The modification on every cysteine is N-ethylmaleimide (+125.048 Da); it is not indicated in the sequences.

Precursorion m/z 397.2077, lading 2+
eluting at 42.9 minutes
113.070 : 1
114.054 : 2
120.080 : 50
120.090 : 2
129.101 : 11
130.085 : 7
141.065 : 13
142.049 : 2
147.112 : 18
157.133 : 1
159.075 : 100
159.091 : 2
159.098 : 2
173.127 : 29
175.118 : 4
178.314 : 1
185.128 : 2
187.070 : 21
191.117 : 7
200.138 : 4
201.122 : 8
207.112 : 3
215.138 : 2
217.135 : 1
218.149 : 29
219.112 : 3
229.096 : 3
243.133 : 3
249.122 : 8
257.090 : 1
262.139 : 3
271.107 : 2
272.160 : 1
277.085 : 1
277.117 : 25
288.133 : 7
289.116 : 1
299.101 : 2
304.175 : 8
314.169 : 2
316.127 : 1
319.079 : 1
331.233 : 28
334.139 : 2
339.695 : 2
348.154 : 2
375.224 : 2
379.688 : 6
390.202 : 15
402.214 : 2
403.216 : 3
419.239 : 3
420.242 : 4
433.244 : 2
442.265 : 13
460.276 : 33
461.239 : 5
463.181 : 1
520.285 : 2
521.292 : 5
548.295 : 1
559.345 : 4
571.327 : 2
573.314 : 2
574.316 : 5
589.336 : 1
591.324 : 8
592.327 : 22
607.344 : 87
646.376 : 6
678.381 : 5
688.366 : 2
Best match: DAFELAK (confident)
Elemental formula: C36H56N8O12 | Precursor mass error: -1.2 ppm | Intensity explained: 75% | Bond coverage: 6 of 6 | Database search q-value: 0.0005
Annotation:
imm(F) 120.08
y1-H2O+ 129.10
y1-NH3+ 130.09
y1+ 147.11
int LA-CO 157.13
a2+ 159.08
int LA 185.13
b2+ 187.07
int AF-CO 191.12
y2-H2O+ 200.14
y2-NH3+ 201.12
int EL-CO 215.14
y2+ 218.15
int AF 219.11
int EL 243.13
int FE-CO 249.12
int FE 277.12
y5++ 304.18
int ELA 314.17
b3-H2O+ 316.13
y3+ 331.23
b3+ 334.14
y6++ 339.70
int AFE 348.15
int FEL 390.20
y4-H2O+ 442.27
y4+ 460.28
int AFEL 461.24
b4+ 463.18
y5-H2O+ 589.34
y5+ 607.34
y6+ 678.38

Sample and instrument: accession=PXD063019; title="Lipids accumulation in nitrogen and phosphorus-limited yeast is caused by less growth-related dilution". Species in the dataset: Yarrowia lipolytica and Rhodotorula toruloides. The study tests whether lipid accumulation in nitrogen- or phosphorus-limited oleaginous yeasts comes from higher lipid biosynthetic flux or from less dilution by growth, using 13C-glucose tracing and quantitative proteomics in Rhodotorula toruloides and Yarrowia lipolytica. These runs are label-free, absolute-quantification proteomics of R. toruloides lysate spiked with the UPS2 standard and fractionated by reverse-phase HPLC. Experimental condition: strain: IFO0880; material: cells; method: label-free data-dependent acquisition, Orbitrap Fusion Lumos. Proteolysis: trypsin. These are HCD spectra.